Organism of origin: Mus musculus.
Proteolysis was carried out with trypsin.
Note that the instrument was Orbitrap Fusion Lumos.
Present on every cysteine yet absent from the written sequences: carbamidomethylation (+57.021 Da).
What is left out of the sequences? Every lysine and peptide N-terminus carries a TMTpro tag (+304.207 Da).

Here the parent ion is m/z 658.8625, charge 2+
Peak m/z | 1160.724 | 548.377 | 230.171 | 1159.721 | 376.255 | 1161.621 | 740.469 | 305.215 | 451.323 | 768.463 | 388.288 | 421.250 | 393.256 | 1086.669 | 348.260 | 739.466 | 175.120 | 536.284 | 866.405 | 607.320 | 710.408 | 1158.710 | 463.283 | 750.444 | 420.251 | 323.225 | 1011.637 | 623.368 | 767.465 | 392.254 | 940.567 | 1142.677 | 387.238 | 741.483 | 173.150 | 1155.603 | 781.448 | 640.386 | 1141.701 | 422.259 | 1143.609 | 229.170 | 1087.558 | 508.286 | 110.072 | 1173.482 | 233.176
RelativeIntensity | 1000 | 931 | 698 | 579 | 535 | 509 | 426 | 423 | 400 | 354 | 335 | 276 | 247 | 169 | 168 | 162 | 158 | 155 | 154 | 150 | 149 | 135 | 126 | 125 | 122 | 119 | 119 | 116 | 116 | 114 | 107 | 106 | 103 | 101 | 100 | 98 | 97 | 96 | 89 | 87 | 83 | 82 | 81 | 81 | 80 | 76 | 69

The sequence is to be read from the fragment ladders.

Precursor record: m/z 658.8625 | charge 2+ | neutral mass 1315.710 Da.

The y ladder begins at 19.018 (water plus a proton) and is read from the C-terminus:
y1 451.323: +432.305 = K(+304.21)
y3 623.368: +172.045 = a gap that may be D + G (this step gives no order)
y4 710.408: +87.040 = S
y5 781.448: +71.040 = A
Taking the last y ion from MH+ leaves 535.27 = a gap that may be A + C(+57.02), after taking off the terminal +304.21 (this step gives no order)

The b ions, taken from the N-terminus, build up from a proton (1.007):
b1 376.255: +375.248 = A with the terminal +304.21
b2 536.284: +160.029 = C(+57.02)
b3 607.320: +71.036 = A
b(n) 866.405: +259.085 = a gap that may be C(+57.02) + V, or M + Q (this step gives no order)
Interval from the last b ion to the full peptide (MH+ less H2O): 432.30 = K(+304.21)

What the steps support is ACAS<gap 172.045>K; they leave the rest open.

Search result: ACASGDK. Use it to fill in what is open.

- GD: calculated 172.048, observed 172.045
Total: 1315.705 Da calculated, 1315.710 Da from the precursor.

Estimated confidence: firm, 98%
What each peak is:
b1 376.26
cleaved tag 305.22
y1 451.32
a1 348.26
b2 536.28
b6 866.41
b3 607.32
y4 710.41
y3 623.37
y5 781.45
a2 508.29